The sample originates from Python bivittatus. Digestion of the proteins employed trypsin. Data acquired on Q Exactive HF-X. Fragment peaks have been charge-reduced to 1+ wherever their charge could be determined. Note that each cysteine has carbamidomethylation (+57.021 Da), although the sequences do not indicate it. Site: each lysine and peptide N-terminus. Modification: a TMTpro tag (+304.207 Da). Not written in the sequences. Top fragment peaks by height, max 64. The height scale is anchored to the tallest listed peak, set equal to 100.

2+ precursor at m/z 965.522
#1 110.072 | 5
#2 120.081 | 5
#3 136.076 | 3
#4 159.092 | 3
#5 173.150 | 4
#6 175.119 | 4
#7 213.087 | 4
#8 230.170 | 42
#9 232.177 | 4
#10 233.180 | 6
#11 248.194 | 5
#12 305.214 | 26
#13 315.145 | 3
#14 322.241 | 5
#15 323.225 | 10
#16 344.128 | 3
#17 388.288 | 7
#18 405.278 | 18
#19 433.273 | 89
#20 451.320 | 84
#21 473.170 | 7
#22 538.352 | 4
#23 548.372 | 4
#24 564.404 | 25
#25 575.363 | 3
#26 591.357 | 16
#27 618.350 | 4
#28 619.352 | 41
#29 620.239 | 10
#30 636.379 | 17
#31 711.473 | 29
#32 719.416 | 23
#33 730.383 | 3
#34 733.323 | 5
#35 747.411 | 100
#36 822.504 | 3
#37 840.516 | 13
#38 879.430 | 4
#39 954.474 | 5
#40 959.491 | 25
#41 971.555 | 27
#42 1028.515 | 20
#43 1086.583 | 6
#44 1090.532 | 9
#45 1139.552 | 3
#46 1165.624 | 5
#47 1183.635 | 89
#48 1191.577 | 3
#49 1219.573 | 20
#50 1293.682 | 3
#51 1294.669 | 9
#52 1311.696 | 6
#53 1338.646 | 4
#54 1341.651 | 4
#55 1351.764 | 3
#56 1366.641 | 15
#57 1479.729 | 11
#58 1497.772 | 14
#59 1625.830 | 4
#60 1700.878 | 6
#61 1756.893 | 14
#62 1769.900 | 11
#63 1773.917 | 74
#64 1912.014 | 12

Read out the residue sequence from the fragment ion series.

The precursor sits at m/z 965.522 with charge 2+, so the neutral mass is 1929.029 Da.

y-ion series, C-terminus onward, starting at 19.018 (water plus a proton):
y1 451.320: +432.302 = K(+304.21)
y2 564.404: +113.084 = L/I
y3 711.473: +147.069 = F
y4 840.516: +129.043 = E
y5 971.555: +131.039 = M
y6 1086.583: +115.028 = D
y7 1183.635: +97.052 = P
y8 1311.696: +128.061 = Q
y9 1497.772: +186.076 = W
Last y -> MH+ (whole peptide): 432.26 = Q with the terminal +304.21

b ladder as read from the N-terminus, with a proton (1.007) as the base:
b1 433.273: +432.266 = Q with the terminal +304.21
b2 619.352: +186.079 = W
b3 747.411: +128.059 = Q
b5 959.491: +212.080 = a mass that would fit D + P
b6 1090.532: +131.041 = M
b7 1219.573: +129.041 = E
b8 1366.641: +147.068 = F
b9 1479.729: +113.088 = L/I
What remains between the final b ion and the whole peptide (MH+, less water)? 432.30 = K(+304.21)

Matched to QWQPDMEFIK, 1929.032 Da calc. The steps do not tell L from I, so the letters chosen there are not shown by the ladders.

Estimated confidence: 99%
Fragment ions: 120.081 is immonium F, 159.092 is immonium W, 213.087 is int PD, 305.214 is cleaved tag, 315.145 is int WQ, 344.128 is int PDM, 405.278 is a(1)+, 433.273 is b(1)+, 451.320 is y(1)+, 473.170 is int PDME, 564.404 is y(2)+, 591.357 is a(2)+, 619.352 is b(2)+, 620.239 is int PDMEF, 711.473 is y(3)+, 719.416 is a(3)+, 730.383 is b(3)-NH3+, 733.323 is int PDMEFI, 747.411 is b(3)+, 822.504 is y(4)-H2O+, 840.516 is y(4)+, 959.491 is b(5)+, 971.555 is y(5)+, 1086.583 is y(6)+, 1090.532 is b(6)+, 1165.624 is y(7)-H2O+, 1183.635 is y(7)+, 1191.577 is a(7)+, 1219.573 is b(7)+, 1293.682 is y(8)-H2O+, 1294.669 is y(8)-NH3+, 1311.696 is y(8)+, 1338.646 is a(8)+, 1366.641 is b(8)+, 1479.729 is b(9)+, 1497.772 is y(9)+